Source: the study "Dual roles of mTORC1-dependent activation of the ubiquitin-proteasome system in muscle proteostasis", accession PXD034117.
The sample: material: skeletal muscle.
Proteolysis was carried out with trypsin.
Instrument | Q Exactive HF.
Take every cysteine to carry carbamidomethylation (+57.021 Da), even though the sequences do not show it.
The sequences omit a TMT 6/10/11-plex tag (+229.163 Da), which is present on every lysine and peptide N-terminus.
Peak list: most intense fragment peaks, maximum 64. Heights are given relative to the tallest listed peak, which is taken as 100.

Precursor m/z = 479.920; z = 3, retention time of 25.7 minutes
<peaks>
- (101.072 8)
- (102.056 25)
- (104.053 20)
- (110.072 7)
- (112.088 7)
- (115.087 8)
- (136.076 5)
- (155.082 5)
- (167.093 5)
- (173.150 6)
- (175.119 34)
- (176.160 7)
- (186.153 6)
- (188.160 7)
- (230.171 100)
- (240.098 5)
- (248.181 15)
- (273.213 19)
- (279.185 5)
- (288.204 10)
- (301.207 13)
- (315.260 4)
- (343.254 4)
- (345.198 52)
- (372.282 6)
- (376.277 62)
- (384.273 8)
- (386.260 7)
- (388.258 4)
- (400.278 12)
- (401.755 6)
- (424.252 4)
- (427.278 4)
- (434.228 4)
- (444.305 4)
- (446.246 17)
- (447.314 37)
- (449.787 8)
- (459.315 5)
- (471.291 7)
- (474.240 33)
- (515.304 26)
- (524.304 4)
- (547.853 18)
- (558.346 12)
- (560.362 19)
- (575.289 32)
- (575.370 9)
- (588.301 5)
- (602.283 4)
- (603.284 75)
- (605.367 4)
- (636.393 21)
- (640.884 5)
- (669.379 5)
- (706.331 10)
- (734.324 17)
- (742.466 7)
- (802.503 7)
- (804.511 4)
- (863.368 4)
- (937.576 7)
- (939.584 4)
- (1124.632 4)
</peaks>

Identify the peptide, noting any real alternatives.
  DEEMEQAK (probable)

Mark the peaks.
[(101.072, "immonium Q"), (102.056, "immonium E"), (104.053, "immonium M"), (230.171, "cleaved tag"), (345.198, "b1+"), (376.277, "y1+"), (446.246, "a2+"), (447.314, "y2+"), (474.240, "b2+"), (558.346, "y3-NH3+"), (575.289, "a3+"), (575.370, "y3+"), (603.284, "b3+"), (706.331, "a4+"), (734.324, "b4+"), (863.368, "b5+")]

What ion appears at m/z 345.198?
The ion b1+ accounts for m/z 345.198: the first residue (D), charge 1+.

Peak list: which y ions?
y1, y2 and y3.

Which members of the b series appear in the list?
b1, b2, b3, b4 and b5.

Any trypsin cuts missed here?
No missed cleavages.